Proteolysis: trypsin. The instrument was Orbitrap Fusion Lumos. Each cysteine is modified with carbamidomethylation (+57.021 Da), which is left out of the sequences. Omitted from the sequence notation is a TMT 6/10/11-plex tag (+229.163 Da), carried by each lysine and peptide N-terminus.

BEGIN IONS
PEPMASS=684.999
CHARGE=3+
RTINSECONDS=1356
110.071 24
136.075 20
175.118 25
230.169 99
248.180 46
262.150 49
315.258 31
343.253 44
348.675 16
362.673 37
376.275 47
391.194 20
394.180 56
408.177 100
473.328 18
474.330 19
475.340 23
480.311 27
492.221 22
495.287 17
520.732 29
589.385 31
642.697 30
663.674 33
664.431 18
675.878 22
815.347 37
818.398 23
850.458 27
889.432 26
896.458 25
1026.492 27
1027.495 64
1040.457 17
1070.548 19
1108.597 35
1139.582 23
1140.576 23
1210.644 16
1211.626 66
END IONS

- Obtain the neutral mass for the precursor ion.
  2051.975 Da = 3 × (m/z − 1.00728).

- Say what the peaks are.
    376.275 y(1) +K
  475.340 y(2) +V
  589.385 y(3) +N
  850.458 y(5) +TC
  1070.548 y(7) +GY
  495.287 b(2) +QH
  815.347 b(4) +CC
  408.177 b(4)++
  492.221 b(6)++ +PA
  1040.457 b(7) +G
  520.732 b(7)++
  110.071 imm. H
  136.075 imm. Y
  230.169 intact tag

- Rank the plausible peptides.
  QHCCPAGYTCNVK
Confidence in the match: 99%